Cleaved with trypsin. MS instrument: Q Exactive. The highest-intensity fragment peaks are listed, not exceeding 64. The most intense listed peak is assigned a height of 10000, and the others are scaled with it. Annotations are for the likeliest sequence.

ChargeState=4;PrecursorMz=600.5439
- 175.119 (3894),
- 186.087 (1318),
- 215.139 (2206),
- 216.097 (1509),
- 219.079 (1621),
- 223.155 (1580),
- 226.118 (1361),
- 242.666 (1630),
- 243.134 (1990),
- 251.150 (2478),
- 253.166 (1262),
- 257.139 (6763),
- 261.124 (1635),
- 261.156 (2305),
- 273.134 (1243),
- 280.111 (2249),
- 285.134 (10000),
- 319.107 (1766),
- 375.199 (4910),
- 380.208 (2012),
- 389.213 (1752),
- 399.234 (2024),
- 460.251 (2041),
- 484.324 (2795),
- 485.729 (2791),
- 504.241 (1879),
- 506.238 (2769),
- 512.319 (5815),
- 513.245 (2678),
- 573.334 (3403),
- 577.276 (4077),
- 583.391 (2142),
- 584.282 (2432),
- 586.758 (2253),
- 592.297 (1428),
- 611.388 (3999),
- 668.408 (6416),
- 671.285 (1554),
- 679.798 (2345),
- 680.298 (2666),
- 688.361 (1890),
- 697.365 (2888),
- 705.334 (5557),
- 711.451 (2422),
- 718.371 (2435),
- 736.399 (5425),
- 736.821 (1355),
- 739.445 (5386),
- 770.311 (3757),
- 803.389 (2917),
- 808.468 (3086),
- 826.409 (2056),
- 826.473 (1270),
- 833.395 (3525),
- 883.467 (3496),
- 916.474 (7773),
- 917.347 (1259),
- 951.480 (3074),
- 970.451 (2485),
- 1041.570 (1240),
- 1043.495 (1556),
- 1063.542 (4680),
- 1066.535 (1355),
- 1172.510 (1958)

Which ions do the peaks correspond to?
{"175.119": "y1", "375.199": "y3", "506.238": "y4", "577.276": "y5", "705.334": "y6", "833.395": "y7", "970.451": "y8", "485.729": "y8++", "1172.510": "y10", "586.758": "y10++", "679.798": "y11++", "736.821": "y12++", "399.234": "b3", "512.319": "b4", "611.388": "b5", "668.408": "b6", "739.445": "b7", "826.473": "b8", "1041.570": "b10", "671.285": "y11-NH3++", "253.166": "b2-NH3", "808.468": "b8-H2O", "484.324": "a4", "583.391": "a5", "711.451": "a7", "216.097": "int GAS", "680.298": "y11++ isotope"}

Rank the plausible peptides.
LREIVGASTNWSDHQQAMAER
Probability correct: 0.99
Other contenders: none in contention

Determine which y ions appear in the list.
y1, y3, y4, y5, y6, y7, y8, y10, y11 and y12.

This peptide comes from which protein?
HotDog ACOT-type domain-containing protein (acot9.1, A0A8C4EBN3), residues 50 to 70.

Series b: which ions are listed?
b3, b4, b5, b6, b7, b8 and b10.